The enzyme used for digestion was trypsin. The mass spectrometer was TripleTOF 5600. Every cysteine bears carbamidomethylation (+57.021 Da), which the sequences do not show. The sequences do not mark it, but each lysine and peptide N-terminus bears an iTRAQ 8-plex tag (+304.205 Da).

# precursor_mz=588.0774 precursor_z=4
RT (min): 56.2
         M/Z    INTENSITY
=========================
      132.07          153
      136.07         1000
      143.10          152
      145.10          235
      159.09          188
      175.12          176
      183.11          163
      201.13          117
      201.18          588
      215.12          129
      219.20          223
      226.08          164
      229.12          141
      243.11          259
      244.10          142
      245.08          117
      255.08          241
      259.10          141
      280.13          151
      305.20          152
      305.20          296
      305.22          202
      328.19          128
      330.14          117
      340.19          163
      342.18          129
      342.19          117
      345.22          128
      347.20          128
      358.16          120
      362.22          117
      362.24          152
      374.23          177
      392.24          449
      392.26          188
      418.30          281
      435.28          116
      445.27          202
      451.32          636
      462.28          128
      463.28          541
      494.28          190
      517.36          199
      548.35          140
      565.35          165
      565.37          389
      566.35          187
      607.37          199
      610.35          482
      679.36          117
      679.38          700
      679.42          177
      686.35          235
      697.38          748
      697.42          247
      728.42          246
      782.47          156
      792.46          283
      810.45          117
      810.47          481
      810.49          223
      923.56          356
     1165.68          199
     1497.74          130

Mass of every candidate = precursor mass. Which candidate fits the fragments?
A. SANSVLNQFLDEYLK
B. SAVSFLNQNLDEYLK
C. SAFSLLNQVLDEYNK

SAFSLLNQVLDEYNK, candidate C.

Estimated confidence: 99%
Peak identities: 451.32 (y1), 565.37 (y2), 728.42 (y3), 463.28 (b2), 610.35 (b3), 697.38 (b4), 810.47 (b5), 923.56 (b6), 445.27 (b2-H2O), 679.38 (b4-H2O), 792.46 (b5-H2O), 435.28 (a2), 782.47 (a5), 328.19 (internal VLD), 342.18 (internal NQV), 358.16 (internal LDE), 136.07 (imm(Y))